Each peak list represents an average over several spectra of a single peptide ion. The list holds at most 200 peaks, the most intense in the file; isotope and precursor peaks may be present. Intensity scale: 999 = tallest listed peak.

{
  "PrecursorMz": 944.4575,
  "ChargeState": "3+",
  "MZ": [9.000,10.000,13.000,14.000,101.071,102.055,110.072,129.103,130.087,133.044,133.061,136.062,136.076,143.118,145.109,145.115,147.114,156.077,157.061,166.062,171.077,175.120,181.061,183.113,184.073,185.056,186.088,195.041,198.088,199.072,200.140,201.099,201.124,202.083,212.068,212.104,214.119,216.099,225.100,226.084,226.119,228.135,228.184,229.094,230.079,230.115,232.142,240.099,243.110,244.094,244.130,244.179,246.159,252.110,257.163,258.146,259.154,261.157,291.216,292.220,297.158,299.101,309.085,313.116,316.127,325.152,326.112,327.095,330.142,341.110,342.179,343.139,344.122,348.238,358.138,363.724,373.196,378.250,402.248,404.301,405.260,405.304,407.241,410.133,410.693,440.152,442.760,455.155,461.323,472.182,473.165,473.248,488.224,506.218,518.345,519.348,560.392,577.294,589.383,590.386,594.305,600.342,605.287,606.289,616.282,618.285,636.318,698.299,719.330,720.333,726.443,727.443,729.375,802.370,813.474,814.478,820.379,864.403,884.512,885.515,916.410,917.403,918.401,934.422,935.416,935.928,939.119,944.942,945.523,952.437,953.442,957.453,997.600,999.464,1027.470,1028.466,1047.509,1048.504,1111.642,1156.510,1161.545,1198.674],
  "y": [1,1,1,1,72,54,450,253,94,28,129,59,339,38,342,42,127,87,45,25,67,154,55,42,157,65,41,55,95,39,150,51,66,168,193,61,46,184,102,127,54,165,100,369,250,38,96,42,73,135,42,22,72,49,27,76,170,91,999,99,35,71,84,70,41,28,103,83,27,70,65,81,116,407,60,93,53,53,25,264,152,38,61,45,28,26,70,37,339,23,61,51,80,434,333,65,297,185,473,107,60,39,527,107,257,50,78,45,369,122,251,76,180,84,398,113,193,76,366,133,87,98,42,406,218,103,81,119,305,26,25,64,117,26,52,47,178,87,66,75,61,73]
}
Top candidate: [iTRAQ4plex]-SC[Carbamidomethyl]NVNTNINDNENSNLASHANIK[iTRAQ4plex]
Probability: 99%
Molecular formula: C108[13C]6H187N37[15N]2O43S
Share of listed intensity explained: 59%
Bonds covered: 18 of 22
Order taken from the database: C2-N3, D10-N13
Annotation: 291.216 y1+; 404.301 y2+; 518.345 y3+; 589.383 y4+; 726.443 y5+; 363.724 y5++; 813.474 y6+; 407.241 y6++; 884.512 y7+; 442.760 y7++; 997.600 y8+; 1111.642 y9+; 1198.674 y10+; 232.142 b1+; 506.218 b3+; 605.287 b4+; 719.330 b5+; 820.379 b6+; 934.422 b7+; 1047.509 b8+; 1161.545 b9+; 802.370 b6-H2O+; 916.410 b7-H2O+; 917.403 b7-NH3+; 577.294 a4+; 184.073 int NS-H2O; 186.088 int AN; 198.088 int NT-H2O; 200.140 int NI-CO; 202.083 int NS; 214.119 int NV; 216.099 int NT; 225.100 int SH; 226.084 int NE-H2O; 228.135 int NI; 230.079 int ND; 244.094 int NE; 316.127 int NSN; 330.142 int NTN; 342.179 int NIN; 344.122 int NDN; 358.138 int NEN; 473.165 int NDNE; 102.055 imm(E); 110.072 imm(H); 133.044 imm(C(cam)); 145.109 intact tag; 292.220 y1+ isotope; 405.304 y2+ isotope; 519.348 y3+ isotope; 590.386 y4+ isotope; 606.289 b4+ isotope; 720.333 b5+ isotope; 727.443 y5+ isotope; 814.478 y6+ isotope; 885.515 y7+ isotope; 918.401 b7-NH3+ isotope; 935.416 b7+ isotope; 1048.504 b8+ isotope

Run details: The sample was obtained from Plasmodium falciparum. Frag. method: HCD.